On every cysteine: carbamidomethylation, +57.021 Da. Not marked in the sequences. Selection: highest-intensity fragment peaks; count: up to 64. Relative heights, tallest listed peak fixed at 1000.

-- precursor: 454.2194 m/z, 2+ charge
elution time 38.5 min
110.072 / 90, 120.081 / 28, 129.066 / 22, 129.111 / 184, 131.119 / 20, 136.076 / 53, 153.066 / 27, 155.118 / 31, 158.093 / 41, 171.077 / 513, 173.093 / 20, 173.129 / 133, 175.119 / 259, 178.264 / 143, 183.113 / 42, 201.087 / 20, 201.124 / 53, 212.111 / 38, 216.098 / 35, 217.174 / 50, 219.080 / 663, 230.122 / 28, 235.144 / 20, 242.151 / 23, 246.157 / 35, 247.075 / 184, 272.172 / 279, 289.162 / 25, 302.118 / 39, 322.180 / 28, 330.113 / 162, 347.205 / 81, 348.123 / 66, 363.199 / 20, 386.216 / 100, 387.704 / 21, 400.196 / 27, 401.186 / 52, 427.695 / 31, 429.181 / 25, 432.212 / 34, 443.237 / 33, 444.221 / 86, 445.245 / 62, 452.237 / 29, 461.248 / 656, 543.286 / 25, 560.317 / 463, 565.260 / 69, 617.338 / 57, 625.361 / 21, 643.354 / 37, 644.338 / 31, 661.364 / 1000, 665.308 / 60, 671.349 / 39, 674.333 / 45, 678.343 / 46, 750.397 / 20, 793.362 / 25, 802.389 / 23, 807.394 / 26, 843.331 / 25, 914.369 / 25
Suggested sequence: DMTVNTAR, probability 99%
Mods: none
Chemical formula: C35H62N12O14S
Cleavages seen: 6 of 7
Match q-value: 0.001
Organism: Rhizobium etli
Observed mass: 906.424 Da
Peak annotations: y1-NH3 = 158.093, internal TA = 173.093, internal TV-CO = 173.129, y1 = 175.119, internal TV-H2O = 183.113, internal TV = 201.124, internal NT = 216.098, a2 = 219.080, y2 = 246.157, b2 = 247.075, y6-H2O++ = 322.180, b3-H2O = 330.113, y3 = 347.205, b3 = 348.123, y7-H2O++ = 387.704, b4-H2O = 429.181, y4-H2O = 443.237, y4-NH3 = 444.221, y4 = 461.248, y5-NH3 = 543.286, y5 = 560.317, y6-H2O = 643.354, y6-NH3 = 644.338, y6 = 661.364

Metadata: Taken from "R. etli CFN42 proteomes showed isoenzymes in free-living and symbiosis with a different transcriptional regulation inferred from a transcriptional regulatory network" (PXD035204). The sample material stems from Rhizobium etli CFN 42. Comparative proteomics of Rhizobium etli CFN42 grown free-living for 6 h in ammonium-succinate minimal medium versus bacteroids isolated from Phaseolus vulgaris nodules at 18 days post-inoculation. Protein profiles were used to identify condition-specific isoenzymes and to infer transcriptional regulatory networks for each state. The sample: strain: CFN42; material: free-living cells; setting: free-living culture; time: 6 h growth; medium: minimal medium with ammonium chloride and succinate. enzyme=trypsin. The mass spectrometer used was LTQ, with HCD as the fragmentation method.